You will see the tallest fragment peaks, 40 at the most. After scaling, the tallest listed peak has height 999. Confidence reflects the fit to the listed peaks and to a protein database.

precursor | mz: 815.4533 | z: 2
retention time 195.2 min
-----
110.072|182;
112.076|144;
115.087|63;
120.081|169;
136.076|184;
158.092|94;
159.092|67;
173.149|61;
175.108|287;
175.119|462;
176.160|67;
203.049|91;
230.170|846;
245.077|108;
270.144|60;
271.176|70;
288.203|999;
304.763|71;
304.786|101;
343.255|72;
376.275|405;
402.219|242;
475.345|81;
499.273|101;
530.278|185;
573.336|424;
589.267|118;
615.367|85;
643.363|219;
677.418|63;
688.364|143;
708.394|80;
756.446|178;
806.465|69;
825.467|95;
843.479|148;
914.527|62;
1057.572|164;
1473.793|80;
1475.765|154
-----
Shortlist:
* (+229.16)-GDQLLSVN(+0.98)GIDLR, very strong
Modified residues: a TMT 6/10/11-plex tag on the N-terminus and deamidation on N8
Molecular formula: C67[13C]4H121N18[15N]O24
Theoretical neutral mass: 1628.8936 Da
Mass error: -1.0 ppm
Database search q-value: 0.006
Neutral mass: 1628.892 Da
Order not shown by the fragments: G1-D2, G9-D11
Interpreted peaks: y2 (288.203) | tag ion (230.170) | y1 (175.119) | y5 (573.336) | b2 (402.219) | b4 (643.363) | b3 (530.278) | b5 (756.446) | b8 (1057.572) | b6 (843.479) | y6 (688.364) | b6-H2O (825.467) | y1-NH3 (158.092) | a4 (615.367) | y2-NH3 (271.176)

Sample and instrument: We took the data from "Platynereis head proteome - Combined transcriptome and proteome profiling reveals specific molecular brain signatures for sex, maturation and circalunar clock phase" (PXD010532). The sample analysed here came from Platynereis dumerilii. Sample conditions: material: head; time: immature; mixed in run: new moon and free-running full moon, immature heads. For digestion, trypsin was used. Mass spectrometer Q Exactive, fragmentation HCD.